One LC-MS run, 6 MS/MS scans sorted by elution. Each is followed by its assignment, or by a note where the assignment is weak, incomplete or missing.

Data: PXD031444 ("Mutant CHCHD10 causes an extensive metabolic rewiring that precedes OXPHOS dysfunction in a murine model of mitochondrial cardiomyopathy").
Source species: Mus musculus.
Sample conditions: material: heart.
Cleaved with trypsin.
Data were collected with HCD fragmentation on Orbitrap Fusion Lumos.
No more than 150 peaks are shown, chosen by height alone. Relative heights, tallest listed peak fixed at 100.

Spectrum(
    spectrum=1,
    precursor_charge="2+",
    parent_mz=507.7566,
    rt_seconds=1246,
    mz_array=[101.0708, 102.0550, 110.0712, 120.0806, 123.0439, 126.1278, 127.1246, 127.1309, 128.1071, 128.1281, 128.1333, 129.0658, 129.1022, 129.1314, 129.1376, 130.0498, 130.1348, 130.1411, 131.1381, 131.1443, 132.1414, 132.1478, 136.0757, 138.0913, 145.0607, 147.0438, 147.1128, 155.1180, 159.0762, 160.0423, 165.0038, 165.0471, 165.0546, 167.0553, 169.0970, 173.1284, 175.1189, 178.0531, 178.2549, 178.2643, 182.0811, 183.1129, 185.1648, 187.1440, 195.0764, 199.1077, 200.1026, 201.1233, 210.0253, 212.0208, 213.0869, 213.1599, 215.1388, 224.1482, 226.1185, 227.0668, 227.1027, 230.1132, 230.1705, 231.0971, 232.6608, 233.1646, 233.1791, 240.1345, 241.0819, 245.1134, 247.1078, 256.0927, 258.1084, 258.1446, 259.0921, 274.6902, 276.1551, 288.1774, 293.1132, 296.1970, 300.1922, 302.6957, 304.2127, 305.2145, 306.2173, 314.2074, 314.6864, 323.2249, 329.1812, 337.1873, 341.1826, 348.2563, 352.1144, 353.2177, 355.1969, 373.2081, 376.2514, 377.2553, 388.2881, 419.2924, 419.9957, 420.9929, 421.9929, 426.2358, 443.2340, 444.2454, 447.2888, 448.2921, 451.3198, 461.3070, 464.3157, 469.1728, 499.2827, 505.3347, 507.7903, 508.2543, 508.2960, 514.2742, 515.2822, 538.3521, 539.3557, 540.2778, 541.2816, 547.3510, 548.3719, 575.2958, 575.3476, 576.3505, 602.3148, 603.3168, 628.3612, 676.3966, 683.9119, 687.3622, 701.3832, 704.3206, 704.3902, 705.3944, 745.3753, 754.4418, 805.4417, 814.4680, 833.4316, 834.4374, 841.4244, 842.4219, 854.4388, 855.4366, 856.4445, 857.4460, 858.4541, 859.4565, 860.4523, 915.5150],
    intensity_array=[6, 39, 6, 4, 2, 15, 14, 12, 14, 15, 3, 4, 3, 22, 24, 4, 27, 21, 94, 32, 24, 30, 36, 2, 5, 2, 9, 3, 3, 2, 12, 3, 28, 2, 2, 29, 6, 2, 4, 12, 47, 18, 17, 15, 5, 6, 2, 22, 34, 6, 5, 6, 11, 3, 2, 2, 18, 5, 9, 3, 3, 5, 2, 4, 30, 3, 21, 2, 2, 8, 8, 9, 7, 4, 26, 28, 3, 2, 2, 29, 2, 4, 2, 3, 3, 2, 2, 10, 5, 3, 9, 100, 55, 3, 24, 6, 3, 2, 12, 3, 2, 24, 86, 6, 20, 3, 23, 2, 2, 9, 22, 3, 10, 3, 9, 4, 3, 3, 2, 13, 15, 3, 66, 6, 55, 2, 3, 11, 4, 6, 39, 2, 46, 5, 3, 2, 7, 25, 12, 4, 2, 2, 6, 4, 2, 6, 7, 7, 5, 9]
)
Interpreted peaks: nothing assigned
Suggested sequence: not identified

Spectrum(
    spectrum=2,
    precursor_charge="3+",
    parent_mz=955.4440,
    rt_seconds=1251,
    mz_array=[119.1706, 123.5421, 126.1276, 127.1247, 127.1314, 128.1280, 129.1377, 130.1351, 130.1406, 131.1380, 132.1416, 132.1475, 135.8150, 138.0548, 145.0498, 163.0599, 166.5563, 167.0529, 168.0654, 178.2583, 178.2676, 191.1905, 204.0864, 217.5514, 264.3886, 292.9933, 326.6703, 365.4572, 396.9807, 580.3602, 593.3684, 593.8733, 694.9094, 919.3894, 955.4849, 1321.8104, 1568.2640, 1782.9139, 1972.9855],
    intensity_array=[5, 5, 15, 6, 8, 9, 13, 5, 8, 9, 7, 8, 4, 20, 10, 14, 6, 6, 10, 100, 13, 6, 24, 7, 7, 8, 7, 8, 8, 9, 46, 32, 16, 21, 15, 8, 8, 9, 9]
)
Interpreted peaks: nothing assigned
Suggested sequence: unassigned

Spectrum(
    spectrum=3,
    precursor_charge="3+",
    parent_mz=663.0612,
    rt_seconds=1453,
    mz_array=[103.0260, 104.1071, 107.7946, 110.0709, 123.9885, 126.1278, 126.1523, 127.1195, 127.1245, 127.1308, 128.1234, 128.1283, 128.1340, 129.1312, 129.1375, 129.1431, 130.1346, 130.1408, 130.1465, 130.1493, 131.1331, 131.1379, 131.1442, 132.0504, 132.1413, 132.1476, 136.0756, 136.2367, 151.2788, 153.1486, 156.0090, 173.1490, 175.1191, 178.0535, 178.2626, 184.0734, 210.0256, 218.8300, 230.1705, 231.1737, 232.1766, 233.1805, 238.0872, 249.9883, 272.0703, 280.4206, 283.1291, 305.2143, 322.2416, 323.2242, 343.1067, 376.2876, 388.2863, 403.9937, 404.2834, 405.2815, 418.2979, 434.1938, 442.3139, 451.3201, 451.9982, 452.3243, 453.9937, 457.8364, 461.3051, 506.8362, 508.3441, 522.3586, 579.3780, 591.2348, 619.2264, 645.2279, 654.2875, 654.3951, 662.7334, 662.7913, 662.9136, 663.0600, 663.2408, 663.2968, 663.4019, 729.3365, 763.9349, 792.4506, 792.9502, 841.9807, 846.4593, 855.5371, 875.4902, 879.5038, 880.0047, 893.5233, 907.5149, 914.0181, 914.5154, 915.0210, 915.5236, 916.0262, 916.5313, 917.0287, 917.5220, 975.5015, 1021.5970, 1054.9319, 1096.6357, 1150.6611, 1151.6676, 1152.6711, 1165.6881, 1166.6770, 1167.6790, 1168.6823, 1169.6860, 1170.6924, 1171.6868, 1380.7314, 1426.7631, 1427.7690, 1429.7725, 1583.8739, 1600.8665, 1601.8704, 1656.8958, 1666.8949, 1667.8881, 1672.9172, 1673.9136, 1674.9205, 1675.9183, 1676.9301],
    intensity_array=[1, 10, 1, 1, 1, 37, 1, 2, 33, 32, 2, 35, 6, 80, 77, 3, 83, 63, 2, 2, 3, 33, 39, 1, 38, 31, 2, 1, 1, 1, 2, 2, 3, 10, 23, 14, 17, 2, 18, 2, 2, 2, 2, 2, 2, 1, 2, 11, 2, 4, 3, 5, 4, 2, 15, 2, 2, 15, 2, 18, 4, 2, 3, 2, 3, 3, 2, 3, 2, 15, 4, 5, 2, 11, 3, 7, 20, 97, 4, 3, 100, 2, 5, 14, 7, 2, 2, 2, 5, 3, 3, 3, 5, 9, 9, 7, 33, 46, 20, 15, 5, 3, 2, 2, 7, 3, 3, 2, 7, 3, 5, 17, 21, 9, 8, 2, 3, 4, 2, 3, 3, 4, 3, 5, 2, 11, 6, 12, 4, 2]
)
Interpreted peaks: [(451.3201, "y1"), (442.3139, "y2^2"), (506.8362, "y3^2"), (763.9349, "y8^2"), (1583.8739, "y9"), (792.4506, "y9^2"), (404.2834, "b1"), (461.3051, "b2"), (846.4593, "b6"), (975.5015, "b7"), (654.3951, "b4-H2O"), (376.2876, "a1"), (663.0600, "precursor^3"), (305.2143, "cleaved tag"), (126.1278, "reporter ion"), (127.1195, "reporter ion"), (127.1245, "reporter ion"), (127.1308, "reporter ion"), (128.1234, "reporter ion"), (128.1283, "reporter ion"), (128.1340, "reporter ion"), (129.1312, "reporter ion"), (129.1375, "reporter ion"), (129.1431, "reporter ion"), (130.1346, "reporter ion"), (130.1408, "reporter ion"), (130.1465, "reporter ion"), (131.1331, "reporter ion"), (131.1379, "reporter ion"), (131.1442, "reporter ion"), (132.1413, "reporter ion"), (132.1476, "reporter ion"), (452.3243, "y1 isotope"), (792.9502, "y9^2 isotope")]
Suggested sequence: [TMTpro]-VGPNSSEEK[TMTpro]K[TMTpro]
Posterior probability: 70%
Runners-up: none of these (30%)

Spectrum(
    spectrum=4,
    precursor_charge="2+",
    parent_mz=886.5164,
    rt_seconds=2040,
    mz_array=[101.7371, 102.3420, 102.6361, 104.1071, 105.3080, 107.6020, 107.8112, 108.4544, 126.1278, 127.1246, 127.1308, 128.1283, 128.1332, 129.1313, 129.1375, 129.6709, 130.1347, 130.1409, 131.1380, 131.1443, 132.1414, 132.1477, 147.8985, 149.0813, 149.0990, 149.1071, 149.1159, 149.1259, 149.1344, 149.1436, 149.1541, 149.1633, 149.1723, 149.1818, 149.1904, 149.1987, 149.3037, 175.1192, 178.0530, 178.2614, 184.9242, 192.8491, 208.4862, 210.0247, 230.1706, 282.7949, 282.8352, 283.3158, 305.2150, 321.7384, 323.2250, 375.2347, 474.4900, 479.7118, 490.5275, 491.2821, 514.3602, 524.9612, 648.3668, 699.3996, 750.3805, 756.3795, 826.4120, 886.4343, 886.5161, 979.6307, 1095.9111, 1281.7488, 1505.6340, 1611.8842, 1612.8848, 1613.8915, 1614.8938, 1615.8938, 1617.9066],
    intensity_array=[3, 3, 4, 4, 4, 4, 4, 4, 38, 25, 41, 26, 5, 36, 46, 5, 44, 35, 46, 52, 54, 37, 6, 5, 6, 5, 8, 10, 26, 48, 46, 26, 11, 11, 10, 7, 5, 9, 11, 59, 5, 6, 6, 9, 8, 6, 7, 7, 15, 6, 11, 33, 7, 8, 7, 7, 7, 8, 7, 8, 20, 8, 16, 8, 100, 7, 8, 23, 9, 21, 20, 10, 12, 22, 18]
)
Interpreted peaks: [(175.1192, "y1"), (375.2347, "y3"), (750.3805, "y6"), (1281.7488, "y8"), (491.2821, "b2"), (699.3996, "b7^2"), (886.5161, "precursor^2"), (305.2150, "cleaved tag"), (126.1278, "reporter ion"), (127.1246, "reporter ion"), (127.1308, "reporter ion"), (128.1283, "reporter ion"), (128.1332, "reporter ion"), (129.1313, "reporter ion"), (129.1375, "reporter ion"), (130.1347, "reporter ion"), (130.1409, "reporter ion"), (131.1380, "reporter ion"), (131.1443, "reporter ion"), (132.1414, "reporter ion"), (132.1477, "reporter ion")]
Suggested sequence: [TMTpro]-ADVK[TMTpro]PYDVTR
Posterior probability: 35%
Runners-up: none of these (65%)

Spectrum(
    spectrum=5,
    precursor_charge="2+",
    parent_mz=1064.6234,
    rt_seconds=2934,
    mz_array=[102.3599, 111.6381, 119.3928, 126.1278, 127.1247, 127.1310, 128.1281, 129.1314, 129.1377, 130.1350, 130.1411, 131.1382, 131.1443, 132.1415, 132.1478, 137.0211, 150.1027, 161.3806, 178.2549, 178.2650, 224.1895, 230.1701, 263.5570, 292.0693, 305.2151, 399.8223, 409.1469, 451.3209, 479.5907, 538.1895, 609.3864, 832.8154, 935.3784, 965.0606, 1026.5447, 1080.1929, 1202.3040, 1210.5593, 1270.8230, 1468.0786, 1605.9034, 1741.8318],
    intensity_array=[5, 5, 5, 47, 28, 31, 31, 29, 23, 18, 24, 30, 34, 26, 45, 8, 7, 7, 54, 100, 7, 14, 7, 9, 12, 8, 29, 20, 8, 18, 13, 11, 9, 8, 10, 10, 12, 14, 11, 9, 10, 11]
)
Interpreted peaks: nothing assigned
Suggested sequence: unknown

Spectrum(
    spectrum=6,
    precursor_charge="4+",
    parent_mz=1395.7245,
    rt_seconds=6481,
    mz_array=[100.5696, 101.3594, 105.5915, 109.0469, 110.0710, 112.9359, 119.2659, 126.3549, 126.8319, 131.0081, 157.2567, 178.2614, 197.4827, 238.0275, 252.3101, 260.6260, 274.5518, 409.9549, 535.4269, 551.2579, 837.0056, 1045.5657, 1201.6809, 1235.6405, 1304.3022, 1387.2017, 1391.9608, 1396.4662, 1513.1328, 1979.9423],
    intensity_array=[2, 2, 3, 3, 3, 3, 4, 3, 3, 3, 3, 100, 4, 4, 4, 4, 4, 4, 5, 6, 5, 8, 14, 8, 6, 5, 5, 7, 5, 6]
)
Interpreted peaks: nothing assigned
Suggested sequence: not identified